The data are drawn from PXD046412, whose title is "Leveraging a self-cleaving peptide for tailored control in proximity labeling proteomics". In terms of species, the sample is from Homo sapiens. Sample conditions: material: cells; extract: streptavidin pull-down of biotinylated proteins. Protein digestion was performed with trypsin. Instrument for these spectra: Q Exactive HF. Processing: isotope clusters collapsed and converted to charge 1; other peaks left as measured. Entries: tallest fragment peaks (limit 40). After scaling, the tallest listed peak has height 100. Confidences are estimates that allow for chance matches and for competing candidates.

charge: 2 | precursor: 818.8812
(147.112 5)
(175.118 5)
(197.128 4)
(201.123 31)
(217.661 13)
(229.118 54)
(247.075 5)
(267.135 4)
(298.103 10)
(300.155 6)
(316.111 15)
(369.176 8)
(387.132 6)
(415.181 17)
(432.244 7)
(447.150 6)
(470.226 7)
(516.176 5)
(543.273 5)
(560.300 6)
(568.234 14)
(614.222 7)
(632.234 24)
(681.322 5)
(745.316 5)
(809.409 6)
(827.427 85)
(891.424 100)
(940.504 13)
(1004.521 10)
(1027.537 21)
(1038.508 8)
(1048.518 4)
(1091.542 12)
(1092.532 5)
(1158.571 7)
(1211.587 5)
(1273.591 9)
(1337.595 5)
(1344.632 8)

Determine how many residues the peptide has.
The peptide is 15 residues long.

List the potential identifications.
VEADMSLPSM[Oxidation]QGDLK
Match probability: 99%

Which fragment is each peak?
y8 = 891.424, y8-CH4SO = 827.427, b2 = 229.118, a2 = 201.123, internal PSM[Oxidation]QGD = 632.234, y10-CH4SO = 1027.537, b4 = 415.181, internal EAD = 316.111, y9-CH4SO = 940.504, y10 = 1091.542, internal EAD-H2O = 298.103, y4 = 432.244, b3 = 300.155, y5 = 560.300, internal EADM = 447.150, internal DM = 247.075, y12 = 1337.595, y1 = 147.112, y5-NH3 = 543.273

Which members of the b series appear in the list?
b2, b3 and b4.

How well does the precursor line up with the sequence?
The theoretical value, m/z 818.8815, yields a relative error of -0.3 ppm.

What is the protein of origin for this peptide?
Protein AHNAK2 (AHNAK2, Q8IVF2), residues 1358 to 1372.

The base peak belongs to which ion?
The ion y8 accounts for m/z 891.424: the last 8 residues (PSMQGDLK), charge 1+.